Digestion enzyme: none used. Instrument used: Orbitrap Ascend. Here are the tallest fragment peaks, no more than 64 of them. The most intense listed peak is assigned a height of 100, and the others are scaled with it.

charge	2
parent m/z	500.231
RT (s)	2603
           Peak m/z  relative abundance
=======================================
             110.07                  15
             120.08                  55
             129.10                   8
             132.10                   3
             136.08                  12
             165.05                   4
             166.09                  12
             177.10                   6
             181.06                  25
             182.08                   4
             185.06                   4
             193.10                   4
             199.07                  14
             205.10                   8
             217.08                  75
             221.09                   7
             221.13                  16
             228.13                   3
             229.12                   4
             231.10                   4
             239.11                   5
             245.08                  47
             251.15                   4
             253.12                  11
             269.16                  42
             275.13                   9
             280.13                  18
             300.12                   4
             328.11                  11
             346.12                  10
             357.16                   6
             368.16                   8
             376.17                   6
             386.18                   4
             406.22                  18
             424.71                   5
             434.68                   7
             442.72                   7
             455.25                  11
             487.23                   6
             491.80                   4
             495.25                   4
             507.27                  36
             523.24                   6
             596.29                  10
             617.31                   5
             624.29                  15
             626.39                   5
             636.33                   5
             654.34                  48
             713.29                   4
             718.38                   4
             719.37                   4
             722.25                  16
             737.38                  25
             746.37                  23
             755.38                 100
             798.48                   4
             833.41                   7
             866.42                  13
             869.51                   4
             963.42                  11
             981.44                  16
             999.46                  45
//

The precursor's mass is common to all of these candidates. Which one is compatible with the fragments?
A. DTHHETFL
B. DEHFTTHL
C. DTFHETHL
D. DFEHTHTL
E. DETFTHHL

E, which is DETFTHHL. Per candidate, the matched b and y ions number 4 for A, 6 for B, 5 for C, 3 for D and 10 for E.

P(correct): 0.99
Fragment annotation: 110.07 (Imm-H), 120.08 (Imm-F), 132.10 (y1), 217.08 (a2), 231.10 (internal-ET), 239.11 (internal-TH), 245.08 (b2), 251.15 (y2-H2O), 269.16 (y2), 275.13 (internal-HH), 328.11 (b3-H2O), 346.12 (b3), 376.17 (internal-THH), 386.18 (internal-FTH), 406.22 (y3), 434.68 (b7^2+), 442.72 (y7^2+), 487.23 (internal-TFTH), 507.27 (y4), 523.24 (internal-FTHH), 636.33 (y5-H2O), 654.34 (y5), 713.29 (b6-H2O), 737.38 (y6-H2O), 755.38 (y6), 866.42 (y7-H2O), 999.46 (prec)